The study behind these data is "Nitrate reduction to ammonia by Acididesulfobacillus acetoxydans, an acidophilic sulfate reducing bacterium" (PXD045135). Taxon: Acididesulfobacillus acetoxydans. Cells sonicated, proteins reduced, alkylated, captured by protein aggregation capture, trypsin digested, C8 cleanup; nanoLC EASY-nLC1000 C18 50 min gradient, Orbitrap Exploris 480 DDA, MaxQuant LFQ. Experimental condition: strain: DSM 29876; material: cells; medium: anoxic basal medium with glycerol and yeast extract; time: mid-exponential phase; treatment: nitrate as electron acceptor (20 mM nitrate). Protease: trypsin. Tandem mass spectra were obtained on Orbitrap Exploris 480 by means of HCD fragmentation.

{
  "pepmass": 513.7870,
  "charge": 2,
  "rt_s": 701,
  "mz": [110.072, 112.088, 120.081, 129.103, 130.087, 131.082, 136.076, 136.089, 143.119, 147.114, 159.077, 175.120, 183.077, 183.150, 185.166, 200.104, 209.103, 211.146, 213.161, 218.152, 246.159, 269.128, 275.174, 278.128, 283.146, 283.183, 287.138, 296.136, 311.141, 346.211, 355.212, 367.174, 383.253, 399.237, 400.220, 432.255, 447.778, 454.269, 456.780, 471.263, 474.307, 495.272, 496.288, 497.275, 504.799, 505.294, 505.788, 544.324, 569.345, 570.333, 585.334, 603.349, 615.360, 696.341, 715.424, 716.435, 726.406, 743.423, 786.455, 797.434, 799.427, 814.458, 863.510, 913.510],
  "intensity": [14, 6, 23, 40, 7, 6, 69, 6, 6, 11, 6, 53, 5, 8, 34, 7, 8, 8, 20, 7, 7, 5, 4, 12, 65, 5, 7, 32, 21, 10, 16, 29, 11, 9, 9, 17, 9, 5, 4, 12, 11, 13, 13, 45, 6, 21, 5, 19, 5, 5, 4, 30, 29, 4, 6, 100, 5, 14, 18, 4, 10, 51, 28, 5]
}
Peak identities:
ion	m/z
Imm-F	120.081
y1-18	129.103
y1-17	130.087
Imm-Y	136.076
y1	147.114
internal AGA	200.104
y2	218.152
y3	275.174
a2	283.146
b2	311.141
y4	346.211
y8^2+	432.255
y5	474.307
y6-18	585.334
y6	603.349
y7	716.435
y8	863.510
Peptide: YFLEKAGAK, probability 99%
Modified residues: none
Formula: C49H75N11O13
Calculated mass: 1025.5546 Da
Intensity explained: 42%
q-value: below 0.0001
Source protein: Cell shape-determining protein MreB (mreB, A0A8S0W6C3)
Observed mass: 1025.559 Da
Stretches of unproven order: none
Another precursor seems to contribute: LVAQAGQLAR (2+), giving y1 175.120, b2 213.161, y2 246.159, y5 544.324, y6 615.360, y7 743.423, y8 814.458